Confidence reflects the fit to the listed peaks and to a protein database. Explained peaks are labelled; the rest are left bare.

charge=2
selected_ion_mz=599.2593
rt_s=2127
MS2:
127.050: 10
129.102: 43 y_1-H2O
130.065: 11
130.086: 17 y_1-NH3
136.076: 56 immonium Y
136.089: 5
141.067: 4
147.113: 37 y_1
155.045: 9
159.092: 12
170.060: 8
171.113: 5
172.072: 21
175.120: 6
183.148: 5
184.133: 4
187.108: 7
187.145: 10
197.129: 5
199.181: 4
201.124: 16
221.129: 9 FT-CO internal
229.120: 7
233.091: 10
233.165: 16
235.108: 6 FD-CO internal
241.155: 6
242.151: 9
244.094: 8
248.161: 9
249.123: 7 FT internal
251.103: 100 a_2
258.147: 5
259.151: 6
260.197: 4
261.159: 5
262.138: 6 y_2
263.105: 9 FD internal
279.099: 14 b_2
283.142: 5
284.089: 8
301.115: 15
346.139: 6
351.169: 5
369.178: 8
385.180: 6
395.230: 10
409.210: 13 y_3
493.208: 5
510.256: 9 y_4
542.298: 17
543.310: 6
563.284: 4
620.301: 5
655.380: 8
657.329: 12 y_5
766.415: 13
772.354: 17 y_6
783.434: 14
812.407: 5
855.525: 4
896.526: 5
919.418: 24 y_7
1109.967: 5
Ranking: {"DYFDFTFDK": "99%"}
Molecular formula: C58H72N10O18
Error: +1.2 ppm
Bonds covered: 7 of 8
Precursor neutral mass: 1196.504 Da
Order not shown by the fragments: D1-Y2

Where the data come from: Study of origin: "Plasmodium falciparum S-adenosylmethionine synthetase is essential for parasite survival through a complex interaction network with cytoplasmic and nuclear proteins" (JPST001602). enzyme=trypsin. Spectra were acquired by HCD fragmentation.